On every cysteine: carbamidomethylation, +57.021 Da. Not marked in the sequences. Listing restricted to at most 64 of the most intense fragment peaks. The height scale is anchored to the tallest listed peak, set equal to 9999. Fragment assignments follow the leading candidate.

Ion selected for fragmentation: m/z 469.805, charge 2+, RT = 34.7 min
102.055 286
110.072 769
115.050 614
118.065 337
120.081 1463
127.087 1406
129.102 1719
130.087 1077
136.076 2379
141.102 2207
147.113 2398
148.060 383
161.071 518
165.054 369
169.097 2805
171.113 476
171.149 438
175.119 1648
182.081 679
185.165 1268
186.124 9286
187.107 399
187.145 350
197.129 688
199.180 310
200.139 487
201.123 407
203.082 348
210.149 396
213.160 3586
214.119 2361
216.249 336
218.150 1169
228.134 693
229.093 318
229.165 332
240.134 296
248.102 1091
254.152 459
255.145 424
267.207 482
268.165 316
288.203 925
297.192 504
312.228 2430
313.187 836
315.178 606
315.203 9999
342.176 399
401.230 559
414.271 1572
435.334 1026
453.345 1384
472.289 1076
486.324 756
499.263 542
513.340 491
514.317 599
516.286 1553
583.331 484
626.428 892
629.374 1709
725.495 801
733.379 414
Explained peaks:
129.102: y1-18
130.087: y1-17
141.102: internal PA-28
147.113: y1
169.097: internal PA
185.165: internal VL-28
186.124: a2
197.129: internal VP
200.139: y2-18
201.123: y2-17
213.160: internal VL
214.119: b2
218.150: y2
268.165: internal VPA
297.192: y3-18
312.228: internal VVL
313.187: b3
315.203: y3
414.271: y4
513.340: y5
626.428: y6
725.495: y7
Peptide: NVVLVVPAK - very strong, 99%
Mods: none
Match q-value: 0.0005
Species: Mus musculus
Observed mass: 937.595 Da
Specificity: one end was not made by the enzyme

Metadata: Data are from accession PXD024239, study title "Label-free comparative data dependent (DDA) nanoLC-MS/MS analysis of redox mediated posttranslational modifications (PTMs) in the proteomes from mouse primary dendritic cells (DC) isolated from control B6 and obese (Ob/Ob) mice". The material is from Mus musculus. Peptides were generated by digestion with trypsin. The experiment used Q Exactive HF as its mass spectrometer.